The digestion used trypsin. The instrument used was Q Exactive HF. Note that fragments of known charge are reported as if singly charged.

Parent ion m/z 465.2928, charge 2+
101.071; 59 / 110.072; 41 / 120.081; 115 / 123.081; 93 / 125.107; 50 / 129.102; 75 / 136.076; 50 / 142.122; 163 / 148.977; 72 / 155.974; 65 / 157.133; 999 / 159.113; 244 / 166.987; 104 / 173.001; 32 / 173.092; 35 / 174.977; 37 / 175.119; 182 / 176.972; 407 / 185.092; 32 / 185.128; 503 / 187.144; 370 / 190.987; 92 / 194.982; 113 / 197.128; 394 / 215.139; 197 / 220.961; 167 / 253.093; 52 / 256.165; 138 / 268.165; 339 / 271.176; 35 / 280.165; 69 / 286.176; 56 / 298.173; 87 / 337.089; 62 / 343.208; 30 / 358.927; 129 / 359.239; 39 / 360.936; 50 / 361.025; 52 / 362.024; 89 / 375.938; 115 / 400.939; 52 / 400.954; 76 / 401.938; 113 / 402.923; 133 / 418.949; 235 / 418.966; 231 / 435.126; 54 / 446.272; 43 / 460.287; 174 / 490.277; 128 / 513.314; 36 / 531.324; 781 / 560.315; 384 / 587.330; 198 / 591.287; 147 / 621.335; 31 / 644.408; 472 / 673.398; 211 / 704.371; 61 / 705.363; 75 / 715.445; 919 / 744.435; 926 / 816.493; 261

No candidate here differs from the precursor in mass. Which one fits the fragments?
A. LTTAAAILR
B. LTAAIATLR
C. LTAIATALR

(C)

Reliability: 0.99
Peak labels:
- 175.119: y(1)
- 359.239: y(3)
- 460.287: y(4)
- 531.324: y(5)
- 644.408: y(6)
- 715.445: y(7)
- 816.493: y(8)
- 215.139: b(2)
- 286.176: b(3)
- 271.176: y(2)-NH3
- 513.314: y(5)-H2O
- 197.128: b(2)-H2O
- 268.165: b(3)-H2O
- 187.144: a(2)
- 256.165: int(AIA)